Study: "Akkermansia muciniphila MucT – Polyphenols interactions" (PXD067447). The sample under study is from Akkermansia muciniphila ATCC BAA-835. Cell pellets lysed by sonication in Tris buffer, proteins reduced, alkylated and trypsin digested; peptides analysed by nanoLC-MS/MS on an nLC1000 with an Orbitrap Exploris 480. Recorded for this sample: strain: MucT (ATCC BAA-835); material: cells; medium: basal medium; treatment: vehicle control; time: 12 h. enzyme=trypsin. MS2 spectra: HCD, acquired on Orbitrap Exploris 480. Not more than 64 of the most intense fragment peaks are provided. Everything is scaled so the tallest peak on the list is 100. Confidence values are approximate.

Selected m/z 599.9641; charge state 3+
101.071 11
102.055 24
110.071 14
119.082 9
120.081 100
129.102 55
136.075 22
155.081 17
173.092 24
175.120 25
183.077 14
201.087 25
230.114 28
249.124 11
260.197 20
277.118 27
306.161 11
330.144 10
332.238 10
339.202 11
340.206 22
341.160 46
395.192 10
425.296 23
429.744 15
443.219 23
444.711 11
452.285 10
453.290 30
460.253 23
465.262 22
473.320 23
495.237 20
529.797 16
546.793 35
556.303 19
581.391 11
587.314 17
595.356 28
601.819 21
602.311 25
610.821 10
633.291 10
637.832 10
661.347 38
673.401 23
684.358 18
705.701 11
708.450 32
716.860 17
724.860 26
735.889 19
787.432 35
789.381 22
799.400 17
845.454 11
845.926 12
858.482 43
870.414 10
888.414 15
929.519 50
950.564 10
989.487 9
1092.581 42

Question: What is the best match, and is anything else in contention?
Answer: EAFETQYAANAEGKLR - almost certain, 99%

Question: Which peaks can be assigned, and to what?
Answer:
- imm(Q), 101.071
- a1, 102.055
- imm(F), 120.081
- imm(Y), 136.075
- a2, 173.092
- y1, 175.120
- b2-H2O, 183.077
- b2, 201.087
- internal-TQ, 230.114
- internal-FE-CO, 249.124
- internal-FE, 277.118
- b3-H2O, 330.144
- y8^2, 429.744
- y9^2, 465.262
- y4, 473.320
- y10^2, 546.793
- y11-H2O^2, 601.819
- y11-NH3^2, 602.311
- y11^2, 610.821
- y12^2, 661.347
- y6, 673.401
- y13-H2O^2, 716.860
- y14^2, 799.400
- y8, 858.482
- y9, 929.519
- y10, 1092.581

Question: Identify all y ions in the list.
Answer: y1, y4, y6, y8, y9, y10, y11, y12 and y14.

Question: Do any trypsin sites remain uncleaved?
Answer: Total missed: 1 (after K14).